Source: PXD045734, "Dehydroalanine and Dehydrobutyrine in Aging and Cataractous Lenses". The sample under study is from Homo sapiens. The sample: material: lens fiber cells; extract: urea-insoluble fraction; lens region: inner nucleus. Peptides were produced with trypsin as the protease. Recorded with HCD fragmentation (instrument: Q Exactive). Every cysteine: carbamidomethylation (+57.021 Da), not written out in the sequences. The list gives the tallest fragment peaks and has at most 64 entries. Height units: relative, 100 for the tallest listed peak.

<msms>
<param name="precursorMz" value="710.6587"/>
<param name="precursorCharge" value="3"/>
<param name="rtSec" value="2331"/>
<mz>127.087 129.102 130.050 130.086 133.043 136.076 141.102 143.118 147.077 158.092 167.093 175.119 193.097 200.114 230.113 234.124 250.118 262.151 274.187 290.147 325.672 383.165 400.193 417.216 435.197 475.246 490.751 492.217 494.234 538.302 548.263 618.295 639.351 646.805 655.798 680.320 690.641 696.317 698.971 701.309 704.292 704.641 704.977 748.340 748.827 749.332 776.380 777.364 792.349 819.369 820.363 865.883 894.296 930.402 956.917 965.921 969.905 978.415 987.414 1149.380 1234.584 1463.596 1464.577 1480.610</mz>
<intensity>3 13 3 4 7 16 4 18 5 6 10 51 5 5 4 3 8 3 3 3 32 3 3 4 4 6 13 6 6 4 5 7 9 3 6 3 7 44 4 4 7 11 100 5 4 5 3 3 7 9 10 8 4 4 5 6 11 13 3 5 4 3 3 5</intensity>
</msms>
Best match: [Carbamyl]-RAEFSGECSNLADRGFDR
P(correct): 85%
Competing matches: other [15%]
Modifications: carbamylation on the N-terminus | Chemical formula: C86H132N30O32S | Calculated monoisotopic mass: 2128.9345 Da | Precursor mass error: +9.3 ppm | Intensity explained: 55% | Bond coverage: 11 of 17 | Residues the ladder does not order: G6-E7, C8-N10, L11-D13, G15-F16
Peaks accounted for:
133.043 imm C(cam)
158.092 y1-NH3
175.119 y1
200.114 b1
290.147 y2
325.672 y5++
383.165 b3-NH3
400.193 b3
475.246 y8++
494.234 y4
655.798 y11++
704.977 precursor-NH3+++
748.340 y6-NH3
748.827 y13++
749.332 y13++ iso1
792.349 y14++
819.369 y7-NH3
820.363 b7
865.883 y15++
930.402 y16++
956.917 y17-H2O++
965.921 y17++
969.905 b17-NH3++
978.415 b17++
1463.596 b13-NH3
1480.610 b13